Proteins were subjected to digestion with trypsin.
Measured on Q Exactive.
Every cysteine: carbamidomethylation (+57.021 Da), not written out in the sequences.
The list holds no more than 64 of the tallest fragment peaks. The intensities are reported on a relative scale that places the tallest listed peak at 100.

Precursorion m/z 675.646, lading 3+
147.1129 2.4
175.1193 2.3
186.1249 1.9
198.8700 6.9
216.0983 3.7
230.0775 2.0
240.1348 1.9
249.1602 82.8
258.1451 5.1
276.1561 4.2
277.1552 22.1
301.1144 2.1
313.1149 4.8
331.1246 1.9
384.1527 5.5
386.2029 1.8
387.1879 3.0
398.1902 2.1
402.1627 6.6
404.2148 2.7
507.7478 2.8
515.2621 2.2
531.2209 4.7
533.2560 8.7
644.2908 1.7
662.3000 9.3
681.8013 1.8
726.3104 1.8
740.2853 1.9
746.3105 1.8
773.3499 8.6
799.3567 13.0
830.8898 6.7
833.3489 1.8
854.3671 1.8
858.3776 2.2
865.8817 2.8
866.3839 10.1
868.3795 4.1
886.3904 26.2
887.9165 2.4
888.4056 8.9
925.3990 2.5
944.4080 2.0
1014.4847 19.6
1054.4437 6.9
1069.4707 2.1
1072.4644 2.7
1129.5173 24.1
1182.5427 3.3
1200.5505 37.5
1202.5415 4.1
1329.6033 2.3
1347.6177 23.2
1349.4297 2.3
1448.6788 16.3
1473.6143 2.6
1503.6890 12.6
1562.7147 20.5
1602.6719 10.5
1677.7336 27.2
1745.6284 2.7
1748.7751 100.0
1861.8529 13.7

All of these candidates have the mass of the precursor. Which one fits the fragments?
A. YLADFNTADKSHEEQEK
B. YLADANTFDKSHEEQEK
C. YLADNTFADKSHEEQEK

C, peptide YLADNTFADKSHEEQEK. Count of matched b and y ions: 16 for A, 15 for B and 18 for C.

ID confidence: confident, 99%
Interpreted peaks: y1 147.1129, y2 276.1561, y3 404.2148, y4 533.2560, y5 662.3000, y6 799.3567, y7 886.3904, y8 1014.4847, y8++ 507.7478, y9 1129.5173, y10 1200.5505, y11 1347.6177, y12 1448.6788, y13 1562.7147, y14 1677.7336, y15 1748.7751, y16 1861.8529, b2 277.1552, y2-H2O 258.1451, y3-H2O 386.2029, y3-NH3 387.1879, y5-H2O 644.2908, y7-H2O 868.3795, y10-H2O 1182.5427, y11-H2O 1329.6033, y13-NH3++ 773.3499, y15-H2O++ 865.8817, b15-H2O++ 866.3839, a2 249.1602, NT internal 216.0983, DN internal 230.0775, ADN internal 301.1144, DNT-H2O internal 313.1149, DNT internal 331.1246, ADNT internal 402.1627